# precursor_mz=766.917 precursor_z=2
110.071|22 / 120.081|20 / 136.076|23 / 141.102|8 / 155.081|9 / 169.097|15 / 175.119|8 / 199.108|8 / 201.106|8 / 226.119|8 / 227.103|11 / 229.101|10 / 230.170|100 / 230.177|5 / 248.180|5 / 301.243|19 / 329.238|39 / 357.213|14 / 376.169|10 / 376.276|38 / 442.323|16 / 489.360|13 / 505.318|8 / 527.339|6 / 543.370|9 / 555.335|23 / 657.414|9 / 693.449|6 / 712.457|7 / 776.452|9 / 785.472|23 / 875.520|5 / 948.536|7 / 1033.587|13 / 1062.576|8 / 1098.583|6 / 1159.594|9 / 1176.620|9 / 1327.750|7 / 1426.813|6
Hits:
1. (+229.16)-VITNQYNNPAGL [confident]
Chemical formula: C65[13C]4H110N17[15N]O21 | Calculated mass: 1531.8197 Da | Bonds covered: 8 of 11 | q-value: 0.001 | Source protein: PDZ and LIM domain protein 1 (PDLIM1, O00151) | Specificity: one end was not made by the enzyme | Order not shown by the fragments: P9-L12
Explained peaks:
- 357.213: y4
- 329.238: b1
- 442.323: b2
- 543.370: b3
- 657.414: b4
- 785.472: b5
- 948.536: b6
- 1062.576: b7
- 1176.620: b8
- 1159.594: b8-NH3
- 301.243: a1
- 226.119: internal-PAG
- 136.076: Y immonium
- 230.170: tag ion

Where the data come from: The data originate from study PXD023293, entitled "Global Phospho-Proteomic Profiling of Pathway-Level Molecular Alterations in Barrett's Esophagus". The sample is from Homo sapiens. Conditions of this sample: material: esophageal biopsy; multiplexed: Barrett's esophagus, paired adjacent normal and non-Barrett's control biopsies. The digest was prepared with trypsin. Run on Q Exactive HF-X. Peaks come from MaxQuant's processed lists, in which most multiply charged fragments are given as 1+.